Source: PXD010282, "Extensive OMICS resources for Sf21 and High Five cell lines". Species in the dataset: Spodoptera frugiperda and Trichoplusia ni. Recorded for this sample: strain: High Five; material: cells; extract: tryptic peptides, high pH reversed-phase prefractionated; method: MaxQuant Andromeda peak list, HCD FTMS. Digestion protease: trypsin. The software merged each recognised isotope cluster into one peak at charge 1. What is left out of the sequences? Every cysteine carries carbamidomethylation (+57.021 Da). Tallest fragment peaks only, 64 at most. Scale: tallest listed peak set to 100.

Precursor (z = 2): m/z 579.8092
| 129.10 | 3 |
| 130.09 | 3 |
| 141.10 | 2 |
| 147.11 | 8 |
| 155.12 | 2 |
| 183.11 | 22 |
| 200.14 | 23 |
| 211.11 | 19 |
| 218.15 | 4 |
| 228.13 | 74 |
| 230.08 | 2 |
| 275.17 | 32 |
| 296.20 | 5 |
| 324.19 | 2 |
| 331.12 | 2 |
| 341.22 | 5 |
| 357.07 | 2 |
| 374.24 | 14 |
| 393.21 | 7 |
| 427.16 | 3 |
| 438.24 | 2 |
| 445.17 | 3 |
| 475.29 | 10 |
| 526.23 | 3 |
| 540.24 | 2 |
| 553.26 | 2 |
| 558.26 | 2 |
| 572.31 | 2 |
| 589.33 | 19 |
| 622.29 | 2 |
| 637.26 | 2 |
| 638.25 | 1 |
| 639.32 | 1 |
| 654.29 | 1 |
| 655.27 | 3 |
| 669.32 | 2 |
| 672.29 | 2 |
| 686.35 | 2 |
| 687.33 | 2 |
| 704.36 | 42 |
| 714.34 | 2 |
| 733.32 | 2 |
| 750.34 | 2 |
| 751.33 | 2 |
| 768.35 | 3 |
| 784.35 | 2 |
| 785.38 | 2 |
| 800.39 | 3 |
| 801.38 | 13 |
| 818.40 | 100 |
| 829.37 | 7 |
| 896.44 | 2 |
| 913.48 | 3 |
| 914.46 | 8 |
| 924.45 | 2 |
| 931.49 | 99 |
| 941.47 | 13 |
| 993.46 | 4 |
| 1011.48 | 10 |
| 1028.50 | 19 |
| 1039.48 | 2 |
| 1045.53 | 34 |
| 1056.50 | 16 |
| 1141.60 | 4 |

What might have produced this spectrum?
LNLNDNTVGAK
ID confidence: 99%

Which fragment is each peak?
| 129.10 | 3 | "y1-H2O"
| 130.09 | 3 | "y1-NH3"
| 141.10 | 2 | "?"
| 147.11 | 8 | "y1"
| 155.12 | 2 | "?"
| 183.11 | 22 | "?"
| 200.14 | 23 | "a2"
| 211.11 | 19 | "b2-NH3"
| 218.15 | 4 | "y2"
| 228.13 | 74 | "b2"
| 230.08 | 2 | "ND internal"
| 275.17 | 32 | "y3"
| 296.20 | 5 | "?"
| 324.19 | 2 | "b3-NH3"
| 331.12 | 2 | "DNT internal"
| 341.22 | 5 | "b3"
| 357.07 | 2 | "?"
| 374.24 | 14 | "y4"
| 393.21 | 7 | "?"
| 427.16 | 3 | "?"
| 438.24 | 2 | "b4-NH3"
| 445.17 | 3 | "NDNT internal"
| 475.29 | 10 | "y5"
| 526.23 | 3 | "?"
| 540.24 | 2 | "?"
| 553.26 | 2 | "b5-NH3"
| 558.26 | 2 | "?"
| 572.31 | 2 | "y6-NH3"
| 589.33 | 19 | "y6"
| 622.29 | 2 | "?"
| 637.26 | 2 | "?"
| 638.25 | 1 | "?"
| 639.32 | 1 | "?"
| 654.29 | 1 | "?"
| 655.27 | 3 | "?"
| 669.32 | 2 | "?"
| 672.29 | 2 | "?"
| 686.35 | 2 | "y7-H2O"
| 687.33 | 2 | "y7-NH3"
| 704.36 | 42 | "y7"
| 714.34 | 2 | "?"
| 733.32 | 2 | "?"
| 750.34 | 2 | "?"
| 751.33 | 2 | "?"
| 768.35 | 3 | "b7-NH3"
| 784.35 | 2 | "?"
| 785.38 | 2 | "b7"
| 800.39 | 3 | "y8-H2O"
| 801.38 | 13 | "y8-NH3"
| 818.40 | 100 | "y8"
| 829.37 | 7 | "?"
| 896.44 | 2 | "?"
| 913.48 | 3 | "y9-H2O"
| 914.46 | 8 | "y9-NH3"
| 924.45 | 2 | "b9-NH3"
| 931.49 | 99 | "y9"
| 941.47 | 13 | "b9"
| 993.46 | 4 | "?"
| 1011.48 | 10 | "?"
| 1028.50 | 19 | "y10-NH3"
| 1039.48 | 2 | "?"
| 1045.53 | 34 | "y10"
| 1056.50 | 16 | "?"
| 1141.60 | 4 | "?"

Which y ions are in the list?
y1, y2, y3, y4, y5, y6, y7, y8, y9 and y10.

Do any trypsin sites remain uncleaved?
Zero missed sites.

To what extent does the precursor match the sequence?
Referenced to the computed m/z of 579.8093, the error is -0.2 ppm.

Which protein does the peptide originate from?
SFRICE_017331 (SFRICE_017331, A0A2H1VYE5, Spodoptera frugiperda), residues 411 to 421 (not unique: other genes encoding it, 3).